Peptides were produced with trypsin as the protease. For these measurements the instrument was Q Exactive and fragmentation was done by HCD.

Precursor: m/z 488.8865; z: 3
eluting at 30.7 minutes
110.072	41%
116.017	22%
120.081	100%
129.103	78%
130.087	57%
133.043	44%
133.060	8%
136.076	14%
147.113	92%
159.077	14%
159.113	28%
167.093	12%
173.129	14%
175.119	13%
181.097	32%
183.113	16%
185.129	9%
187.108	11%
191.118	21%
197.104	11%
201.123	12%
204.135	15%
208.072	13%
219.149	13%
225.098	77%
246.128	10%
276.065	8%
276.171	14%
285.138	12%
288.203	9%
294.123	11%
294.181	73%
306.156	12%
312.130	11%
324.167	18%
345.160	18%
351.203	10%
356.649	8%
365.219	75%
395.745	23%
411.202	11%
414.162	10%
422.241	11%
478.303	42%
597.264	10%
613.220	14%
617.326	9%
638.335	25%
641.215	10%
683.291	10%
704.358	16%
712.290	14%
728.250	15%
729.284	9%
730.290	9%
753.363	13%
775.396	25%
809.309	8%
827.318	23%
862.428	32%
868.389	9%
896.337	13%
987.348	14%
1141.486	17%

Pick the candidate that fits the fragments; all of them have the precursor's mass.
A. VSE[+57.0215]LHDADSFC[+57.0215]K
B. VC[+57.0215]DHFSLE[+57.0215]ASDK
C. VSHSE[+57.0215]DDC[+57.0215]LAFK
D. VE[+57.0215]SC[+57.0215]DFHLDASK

Chosen: C (VSHSE[+57.0215]DDC[+57.0215]LAFK).

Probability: 90%
Peak labels: immonium H = 110.072, immonium F = 120.081, y1-H2O+ = 129.103, y1-NH3+ = 130.087, immonium C(cam) = 133.043, y1+ = 147.113, a2+ = 159.113, y3++ = 183.113, LA internal = 185.129, b2+ = 187.108, SH-CO internal = 197.104, SH internal = 225.098, DC[+57.0215] internal = 276.065, y2-H2O+ = 276.171, SHS-H2O internal = 294.123, y2+ = 294.181, b3-H2O+ = 306.156, SHS internal = 312.130, b3+ = 324.167, C[+57.0215]LA internal = 345.160, b6++ = 356.649, y3+ = 365.219, b4+ = 411.202, b7++ = 414.162, y4+ = 478.303, b5+ = 597.264, y5+ = 638.335, y11++ = 683.291, b6+ = 712.290, y6+ = 753.363, b7-H2O+ = 809.309, b7+ = 827.318, y7+ = 868.389, b8+ = 987.348, y9+ = 1141.486